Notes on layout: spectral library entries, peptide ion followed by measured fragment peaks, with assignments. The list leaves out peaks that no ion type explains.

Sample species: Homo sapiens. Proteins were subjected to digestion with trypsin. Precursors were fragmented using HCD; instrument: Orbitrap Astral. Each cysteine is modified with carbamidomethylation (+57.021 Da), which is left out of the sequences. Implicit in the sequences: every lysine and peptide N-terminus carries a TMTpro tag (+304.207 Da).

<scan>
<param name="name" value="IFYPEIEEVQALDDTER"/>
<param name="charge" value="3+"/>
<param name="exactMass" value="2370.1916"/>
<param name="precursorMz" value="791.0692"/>
<mz>120.08 136.08 158.09 175.12 199.11 213.09 215.14 227.10 228.13 231.10 241.08 243.13 259.09 299.17 305.22 340.19 372.18 390.30 405.21 418.30 465.22 469.23 502.23 503.21 520.23 537.37 565.37 598.27 635.26 700.43 728.43 748.35 819.38 926.53 929.43 930.42 947.44 954.52 1046.51 1067.61 1175.55 1196.65 1304.59</mz>
<rel_int>4 19 3 25 12 3 5 37 11 6 4 10 10 3 8 8 7 11 29 32 3 10 3 3 30 3 52 6 18 12 100 23 35 4 11 15 24 65 11 7 7 4 6</rel_int>
<assignment>"immonium F" "immonium Y" "y1-NH3" "y1" "int(PE-CO)" "int(TE-H2O)" "int(EI-CO)" "int(PE)" "int(VQ)" "int(TE)" "int(EE-H2O)" "int(EI)" "int(EE)" "int(VQA)" "whole tag" "int(PEI)" "int(EIE)" "a1" "y3" "b1" "y8-H2O 2+" "int(PEIE)" "y4-H2O" "y4-NH3" "y4" "a2" "b2" "int(PEIEE)" "y5" "a3" "b3" "y6" "y7" "a5" "y8-H2O" "y8-NH3" "y8" "b5" "y9" "b6" "y10" "b7" "y11"</assignment>
</scan>
P(correct): 99%

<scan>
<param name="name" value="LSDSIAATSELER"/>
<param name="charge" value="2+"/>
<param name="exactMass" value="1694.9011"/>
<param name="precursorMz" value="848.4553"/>
<mz>175.12 304.16 305.21 390.30 417.24 418.30 820.48 876.44 1076.55 1191.59 1278.62</mz>
<rel_int>40 24 48 31 14 26 40 13 100 23 45</rel_int>
<assignment>"y1" "y2" "whole tag" "a1" "y3" "b1" "b5" "y8" "y10" "y11" "y12"</assignment>
</scan>
P(correct): 99%

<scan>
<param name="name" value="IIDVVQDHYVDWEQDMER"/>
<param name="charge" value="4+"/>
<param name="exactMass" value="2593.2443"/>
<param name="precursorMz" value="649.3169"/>
<mz>110.07 159.09 175.12 304.16 418.30 435.20 515.22 550.23 612.85 644.81 678.29 694.38 745.48 789.32 801.43 807.33 894.47</mz>
<rel_int>72 39 46 25 34 100 22 53 49 33 21 74 31 54 42 33 26</rel_int>
<assignment>"immonium H" "immonium W" "y1" "y2" "b1" "y3" "int(DHYV)" "y4" "b8 2+" "precursor-H2O 4+" "y5" "b9 2+" "b4" "y6-H2O" "b11 2+" "y6" "b12 2+"</assignment>
</scan>
P(correct): 99%